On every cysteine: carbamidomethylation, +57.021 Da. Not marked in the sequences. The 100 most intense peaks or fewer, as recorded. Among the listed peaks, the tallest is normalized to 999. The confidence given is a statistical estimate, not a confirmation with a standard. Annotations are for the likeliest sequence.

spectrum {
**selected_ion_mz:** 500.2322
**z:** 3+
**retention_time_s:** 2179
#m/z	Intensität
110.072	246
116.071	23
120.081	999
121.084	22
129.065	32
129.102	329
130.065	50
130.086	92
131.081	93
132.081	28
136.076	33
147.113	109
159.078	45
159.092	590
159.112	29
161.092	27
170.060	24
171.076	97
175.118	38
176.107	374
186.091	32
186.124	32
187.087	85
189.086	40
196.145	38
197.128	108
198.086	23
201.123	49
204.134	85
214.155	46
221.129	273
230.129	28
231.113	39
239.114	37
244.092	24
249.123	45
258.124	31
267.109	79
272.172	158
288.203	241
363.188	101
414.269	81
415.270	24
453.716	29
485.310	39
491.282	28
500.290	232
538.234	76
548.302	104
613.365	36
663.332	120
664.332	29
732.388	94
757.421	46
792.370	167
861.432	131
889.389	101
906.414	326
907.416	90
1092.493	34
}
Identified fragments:
147.11,y1 +K
363.19,y3 +SE
491.28,y4 +K
548.30,y5 +G
663.33,y6 +D
792.37,y7 +E
906.41,y8 +N
453.72,y8^2
1092.49,y9 +W
249.12,b2 +FT
129.10,y1-18
130.09,y1-17
889.39,y8-17
538.23,y9-17^2
231.11,b2-18
221.13,a2
131.08,int. SA-28
159.08,int. SA
161.09,int. TS-28
171.08,int. TS-18
186.12,int. GK
189.09,int. TS
230.13,int. AW-28
244.09,int. NE
258.12,int. AW
120.08,immonium F
159.09,immonium W
121.08,immonium F iso1
664.33,y6 iso1
907.42,y8 iso1
Hits:
  FTSAWNEDGKSEK, probability 99%
Modifications: none | Monoisotopic mass: 1497.6736 Da | Matched intensity: 62% | Backbone bonds with an ion: 9 of 12 | From protein: Methyltransferase type 11 domain-containing protein (LOC101256176, A0A3Q7G067) | Organism: Solanum lycopersicum | Precursor neutral mass: 1497.675 Da

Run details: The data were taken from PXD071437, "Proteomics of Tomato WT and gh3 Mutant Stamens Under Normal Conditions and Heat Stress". organism=Solanum lycopersicum. The digesting enzyme was trypsin. Instrument: Q Exactive.